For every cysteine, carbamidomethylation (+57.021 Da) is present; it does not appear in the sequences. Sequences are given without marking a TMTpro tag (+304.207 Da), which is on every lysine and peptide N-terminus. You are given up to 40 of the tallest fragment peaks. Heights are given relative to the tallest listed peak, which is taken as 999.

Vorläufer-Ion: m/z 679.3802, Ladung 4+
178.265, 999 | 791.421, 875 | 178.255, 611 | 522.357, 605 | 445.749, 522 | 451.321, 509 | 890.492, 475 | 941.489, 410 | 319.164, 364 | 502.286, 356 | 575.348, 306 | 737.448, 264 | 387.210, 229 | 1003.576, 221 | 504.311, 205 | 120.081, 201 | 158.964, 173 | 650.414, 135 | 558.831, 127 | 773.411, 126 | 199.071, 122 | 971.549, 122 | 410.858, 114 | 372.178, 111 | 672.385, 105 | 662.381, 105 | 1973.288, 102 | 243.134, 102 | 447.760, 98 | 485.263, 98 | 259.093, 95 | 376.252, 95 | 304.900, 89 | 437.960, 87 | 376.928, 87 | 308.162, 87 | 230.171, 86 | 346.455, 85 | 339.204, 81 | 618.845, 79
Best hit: AQASEVLLEELQQSFSQAK
Confidence: confident, 99%
Other contenders: none found
Mods: only the fixed ones; Elemental formula: C107[13C]14H198N26[15N]4O39; Calculated mass: 2713.4784 Da; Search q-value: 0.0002; From protein: Rab GTPase-binding effector protein 1 (Rabep1, O35551); Protein positions: 603-621; Order taken from the database: L8-Q13, S14-F15
Ion assignments: imm. F at 120.081, int LE at 243.134, int EE at 259.093, int LEE at 372.178, b(1) at 376.252, y(1) at 451.321, int LLEE at 485.263, b(2) at 504.311, y(2) at 522.357, b(3) at 575.348, y(3) at 650.414, b(4) at 662.381, y(4) at 737.448, b(5)-H2O at 773.411, b(5) at 791.421, b(6) at 890.492, y(6) at 971.549, b(7) at 1003.576

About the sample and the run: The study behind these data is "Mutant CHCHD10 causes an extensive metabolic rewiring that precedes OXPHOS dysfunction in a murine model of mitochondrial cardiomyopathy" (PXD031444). Organism(s): Mus musculus. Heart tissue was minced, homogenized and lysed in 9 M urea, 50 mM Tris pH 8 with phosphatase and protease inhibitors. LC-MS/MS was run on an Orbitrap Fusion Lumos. The peptides result from digestion with trypsin. Mass spectrometer: Orbitrap Fusion Lumos. Fragmentation method: HCD.